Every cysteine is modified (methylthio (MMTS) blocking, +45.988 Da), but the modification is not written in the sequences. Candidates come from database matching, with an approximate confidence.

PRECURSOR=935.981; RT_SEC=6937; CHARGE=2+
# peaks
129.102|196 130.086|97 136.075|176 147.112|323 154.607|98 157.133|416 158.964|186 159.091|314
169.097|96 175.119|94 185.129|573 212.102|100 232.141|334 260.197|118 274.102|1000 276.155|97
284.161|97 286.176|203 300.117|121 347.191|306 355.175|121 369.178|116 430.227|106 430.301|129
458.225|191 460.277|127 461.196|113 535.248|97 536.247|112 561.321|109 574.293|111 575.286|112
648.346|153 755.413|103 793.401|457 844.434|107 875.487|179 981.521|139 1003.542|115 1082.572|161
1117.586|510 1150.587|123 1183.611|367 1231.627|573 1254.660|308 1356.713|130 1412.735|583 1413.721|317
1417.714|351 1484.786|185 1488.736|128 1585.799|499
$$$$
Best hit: AITPAWNNQNLSTLAEK
Confidence: 90%
Explained intensity: 50%
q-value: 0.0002
Peak identities: 129.102: y1-H2O | 130.086: y1-NH3 | 147.112: y1 | 157.133: a2 | 159.091: imm. W | 169.097: int. PA | 185.129: b2 | 276.155: y2 | 286.176: b3 | 347.191: y3 | 355.175: int. PAW | 460.277: y4 | 561.321: y5 | 648.346: y6 | 793.401: y14^2 | 875.487: y8 | 1003.542: y9 | 1117.586: y10 | 1231.627: y11 | 1417.714: y12 | 1488.736: y13 | 1585.799: y14

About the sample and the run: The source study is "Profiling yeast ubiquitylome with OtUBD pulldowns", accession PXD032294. Material from Saccharomyces cerevisiae was analysed. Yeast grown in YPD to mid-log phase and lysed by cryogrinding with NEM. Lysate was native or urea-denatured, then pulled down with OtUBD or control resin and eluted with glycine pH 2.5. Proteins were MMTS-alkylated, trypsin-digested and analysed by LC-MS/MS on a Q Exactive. The sample: material: whole cell lysate, affinity pulldown eluate; medium: YPD; time: mid-exponential phase. The sample was digested using trypsin. What were the spectra measured on? Q Exactive.